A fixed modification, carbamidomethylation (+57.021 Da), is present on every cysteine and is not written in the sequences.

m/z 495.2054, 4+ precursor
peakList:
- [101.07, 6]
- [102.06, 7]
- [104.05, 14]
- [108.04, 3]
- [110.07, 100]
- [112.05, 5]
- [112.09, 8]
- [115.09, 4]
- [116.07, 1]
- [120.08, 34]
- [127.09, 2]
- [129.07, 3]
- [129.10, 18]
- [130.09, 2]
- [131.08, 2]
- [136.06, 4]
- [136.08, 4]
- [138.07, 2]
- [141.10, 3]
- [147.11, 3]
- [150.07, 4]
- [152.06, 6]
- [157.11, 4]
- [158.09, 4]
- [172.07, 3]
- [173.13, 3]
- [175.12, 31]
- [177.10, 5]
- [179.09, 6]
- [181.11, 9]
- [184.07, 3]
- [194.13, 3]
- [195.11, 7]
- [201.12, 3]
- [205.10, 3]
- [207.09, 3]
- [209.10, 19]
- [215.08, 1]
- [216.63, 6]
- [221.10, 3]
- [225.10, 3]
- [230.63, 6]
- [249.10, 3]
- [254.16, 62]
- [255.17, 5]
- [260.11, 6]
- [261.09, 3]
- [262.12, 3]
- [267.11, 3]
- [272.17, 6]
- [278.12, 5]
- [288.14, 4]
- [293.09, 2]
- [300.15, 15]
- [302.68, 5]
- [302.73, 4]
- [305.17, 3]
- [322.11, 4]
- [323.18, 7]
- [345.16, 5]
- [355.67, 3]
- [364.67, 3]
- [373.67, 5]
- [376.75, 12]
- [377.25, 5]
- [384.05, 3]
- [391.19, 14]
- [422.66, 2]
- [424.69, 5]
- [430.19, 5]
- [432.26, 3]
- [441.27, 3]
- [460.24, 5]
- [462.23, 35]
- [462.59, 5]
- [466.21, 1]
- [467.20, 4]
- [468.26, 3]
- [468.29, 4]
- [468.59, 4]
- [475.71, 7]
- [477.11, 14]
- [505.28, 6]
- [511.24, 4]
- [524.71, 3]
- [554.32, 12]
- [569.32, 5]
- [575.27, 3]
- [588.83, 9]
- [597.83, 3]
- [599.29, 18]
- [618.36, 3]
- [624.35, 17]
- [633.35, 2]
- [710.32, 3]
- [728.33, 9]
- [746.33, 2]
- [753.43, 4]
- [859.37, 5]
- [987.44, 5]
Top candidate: RPS[+79.9663]HDNGFGAMEHASER (confidence 0.99)
PTMs: phosphorylation on S3 | Chemical formula: C77H117N28O30PS | Calculated mass: 1976.7949 Da | Explained intensity: 64% | Protein match: PUM-HD domain-containing protein (NCU06511, U9W2U0) | Order not shown by the fragments: R1-P2, S3-G7, S15-E16
Peak labels: GA-CO internal = 101.07, imm. E = 102.06, imm. M = 104.05, imm. H = 110.07, imm. R-NH3 = 112.09, imm. F = 120.08, GA internal = 129.07, y1-H2O = 157.11, y1-NH3 = 158.09, NG internal = 172.07, y1 = 175.12, GF-CO internal = 177.10, HA-CO internal = 181.11, GF internal = 205.10, HA internal = 209.10, b4-H3PO4^2 = 230.63, EH-H2O internal = 249.10, b2 = 254.16, ME internal = 261.09, GFG internal = 262.12, EH internal = 267.11, b5-H3PO4^2 = 288.14, y5^2 = 300.15, b3-H3PO4 = 323.18, b6-H3PO4^2 = 345.16, y6-H2O^2 = 355.67, y6^2 = 364.67, b7-H3PO4^2 = 373.67, y3 = 391.19, b7^2 = 422.66, y7^2 = 430.19, b4-H3PO4 = 460.24, y4 = 462.23, b9-H3PO4^2 = 475.71, b10-H3PO4^2 = 511.24, b9^2 = 524.71, b5-H3PO4 = 575.27, y5 = 599.29, y6-H2O = 710.32, y6 = 728.33, b7-H3PO4 = 746.33, y7 = 859.37, y9 = 987.44

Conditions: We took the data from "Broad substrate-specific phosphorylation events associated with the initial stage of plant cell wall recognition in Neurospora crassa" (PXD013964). The sample originates from Neurospora crassa. Protease used: trypsin. MS used: Q Exactive.